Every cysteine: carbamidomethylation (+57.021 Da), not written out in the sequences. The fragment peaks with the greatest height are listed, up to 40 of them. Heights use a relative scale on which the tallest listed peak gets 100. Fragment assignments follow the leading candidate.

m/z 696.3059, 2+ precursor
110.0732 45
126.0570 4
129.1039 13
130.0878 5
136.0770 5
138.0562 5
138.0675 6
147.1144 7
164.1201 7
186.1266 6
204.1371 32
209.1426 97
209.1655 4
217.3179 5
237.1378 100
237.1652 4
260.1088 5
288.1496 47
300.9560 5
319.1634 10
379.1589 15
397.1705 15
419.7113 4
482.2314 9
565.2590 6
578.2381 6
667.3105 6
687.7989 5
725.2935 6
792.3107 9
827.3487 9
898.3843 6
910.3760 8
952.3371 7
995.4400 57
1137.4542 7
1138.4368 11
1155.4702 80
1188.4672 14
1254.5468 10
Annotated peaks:
ion	m/z
y1	147.11
y2	204.14
y3	319.16
y4	482.23
y6	667.31
y7	827.35
y8	898.38
y9	995.44
y10	1155.47
y10++	578.24
y11	1254.55
b2	237.14
b3	397.17
b5	565.26
b6	725.29
b8	910.38
b10	1188.47
y1-H2O	129.10
y1-NH3	130.09
y2-H2O	186.13
y10-H2O	1137.45
y10-NH3	1138.44
b3-H2O	379.16
a2	209.14
precursor-NH3++	687.80
int(VC)	260.11
imm. H	110.07
imm. Y	136.08
Match: HVCPACGQYDGK - high
Elemental formula: C57H86N18O19S2
Precursor mass error: +15.4 ppm
Matched intensity: 84%
Bonds covered: 10 of 11
Order not fixed by the main ion series: G7-Q8

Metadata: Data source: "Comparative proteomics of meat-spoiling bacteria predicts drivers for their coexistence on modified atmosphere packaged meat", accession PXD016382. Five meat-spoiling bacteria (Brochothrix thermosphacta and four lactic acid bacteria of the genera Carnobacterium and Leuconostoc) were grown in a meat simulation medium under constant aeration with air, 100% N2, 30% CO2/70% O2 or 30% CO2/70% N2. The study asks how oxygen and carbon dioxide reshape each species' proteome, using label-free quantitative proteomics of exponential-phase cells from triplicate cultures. Experimental condition: material: bacterial cells; medium: meat simulation medium; time: exponential growth phase. Peptides were produced with trypsin as the protease. The measurements used Q Exactive HF-X as the mass spectrometer and HCD for fragmentation.